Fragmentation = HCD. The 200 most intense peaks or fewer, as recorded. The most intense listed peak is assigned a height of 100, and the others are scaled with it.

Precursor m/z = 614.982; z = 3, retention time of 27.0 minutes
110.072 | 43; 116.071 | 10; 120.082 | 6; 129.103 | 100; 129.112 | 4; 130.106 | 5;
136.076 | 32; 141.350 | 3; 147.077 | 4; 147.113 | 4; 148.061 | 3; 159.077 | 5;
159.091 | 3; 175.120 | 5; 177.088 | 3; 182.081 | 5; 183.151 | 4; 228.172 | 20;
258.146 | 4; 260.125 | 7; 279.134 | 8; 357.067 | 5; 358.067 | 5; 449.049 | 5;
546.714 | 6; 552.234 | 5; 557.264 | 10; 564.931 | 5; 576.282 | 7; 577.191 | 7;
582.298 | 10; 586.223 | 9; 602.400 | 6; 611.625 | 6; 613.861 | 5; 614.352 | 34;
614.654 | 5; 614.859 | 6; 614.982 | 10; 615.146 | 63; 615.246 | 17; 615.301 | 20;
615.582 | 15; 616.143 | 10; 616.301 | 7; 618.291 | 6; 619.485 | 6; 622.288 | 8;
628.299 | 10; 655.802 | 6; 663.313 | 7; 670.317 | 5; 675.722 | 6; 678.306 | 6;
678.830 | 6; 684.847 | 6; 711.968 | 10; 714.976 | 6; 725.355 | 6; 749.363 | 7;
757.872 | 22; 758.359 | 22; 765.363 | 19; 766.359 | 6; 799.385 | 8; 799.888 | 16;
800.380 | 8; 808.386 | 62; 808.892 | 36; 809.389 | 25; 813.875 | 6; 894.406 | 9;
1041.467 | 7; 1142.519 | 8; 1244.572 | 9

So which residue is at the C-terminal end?
R (arginine).

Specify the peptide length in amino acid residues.
16 residues.

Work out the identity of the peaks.
175.120 y1 +R, 557.264 y4 +HNM, 279.134 y4(2+), 628.299 y5 +A, 765.363 y6 +H, 894.406 y7 +E, 1041.467 y8 +F, 1142.519 y9 +T, 622.288 y10(2+) +T, 678.830 y11(2+) +I, 757.872 y13(2+) +GT, 808.386 y14(2+) +T, 228.172 b2 +VK, 670.317 y11-NH3(2+), 799.385 y14-H2O(2+), 614.982 parent(3+), 159.077 int. TG, 260.125 int. TGT, 110.072 immonium H, 120.082 immonium F, 799.888 y14-H2O(2+) 13C, 808.892 y14(2+) 13C, 809.389 y14(2+) 13C2

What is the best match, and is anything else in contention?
{"VKTGTITTFEHAHNMR": "almost certain, 99%"}

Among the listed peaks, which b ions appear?
b2.

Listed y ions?
y1, y4, y5, y6, y7, y8, y9, y10, y11, y13 and y14.